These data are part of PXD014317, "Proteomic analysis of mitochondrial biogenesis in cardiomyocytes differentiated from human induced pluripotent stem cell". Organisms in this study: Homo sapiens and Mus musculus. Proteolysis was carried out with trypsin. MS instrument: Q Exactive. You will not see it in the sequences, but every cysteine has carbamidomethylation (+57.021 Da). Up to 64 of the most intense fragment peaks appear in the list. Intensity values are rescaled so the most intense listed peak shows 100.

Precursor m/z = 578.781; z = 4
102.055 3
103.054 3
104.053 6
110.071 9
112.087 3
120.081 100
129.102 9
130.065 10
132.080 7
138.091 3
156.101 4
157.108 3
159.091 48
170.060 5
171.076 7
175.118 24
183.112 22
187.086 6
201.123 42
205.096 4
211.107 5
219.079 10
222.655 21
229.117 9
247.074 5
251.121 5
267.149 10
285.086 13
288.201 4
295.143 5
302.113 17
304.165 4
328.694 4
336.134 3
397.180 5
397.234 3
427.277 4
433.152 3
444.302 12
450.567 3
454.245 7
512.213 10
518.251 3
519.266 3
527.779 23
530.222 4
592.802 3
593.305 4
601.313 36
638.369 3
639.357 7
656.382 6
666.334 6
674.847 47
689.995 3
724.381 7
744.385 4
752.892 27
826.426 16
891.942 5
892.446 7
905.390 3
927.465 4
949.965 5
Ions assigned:
- y1, 175.118
- y3, 444.302
- y3^2, 222.655
- y5, 656.382
- y5^2, 328.694
- y7^2, 454.245
- y8^2, 527.779
- y9^2, 601.313
- y10^2, 674.847
- y11^2, 724.381
- y12^2, 752.892
- y13^2, 826.426
- y14^2, 891.942
- b2, 229.117
- b4, 530.222
- y1-H2O, 157.108
- y3-NH3, 427.277
- y5-H2O, 638.369
- y5-NH3, 639.357
- y8-NH3^2, 519.266
- y9-NH3^2, 592.802
- y10-NH3^2, 666.334
- y12-NH3^2, 744.385
- b2-H2O, 211.107
- b4-H2O, 512.213
- a1, 102.055
- a2, 201.123
- FG internal, 205.096
- DM-CO internal, 219.079
- DM internal, 247.074
- FF-CO internal, 267.149
- FF internal, 295.143
- WD internal, 302.113
- FGV internal, 304.165
- MFG internal, 336.134
- WDM internal, 433.152
- imm M, 104.053
- imm H, 110.071
- imm R-NH3, 112.087
- imm F, 120.081
- imm W, 159.091
- y9-NH3^2 iso1, 593.305
- y14^2 iso1, 892.446
Candidate peptides:
  EVWDMFGVFFFNHPDLRR: 99%
Elemental formula: C110H150N28O26S
Calculated mass: 2311.0997 Da
Protein match: NADH dehydrogenase [ubiquinone] iron-sulfur protein 3, mitochondrial (Ndufs3, Q9DCT2)
Organism: Mus musculus
Precursor neutral mass: 2311.095 Da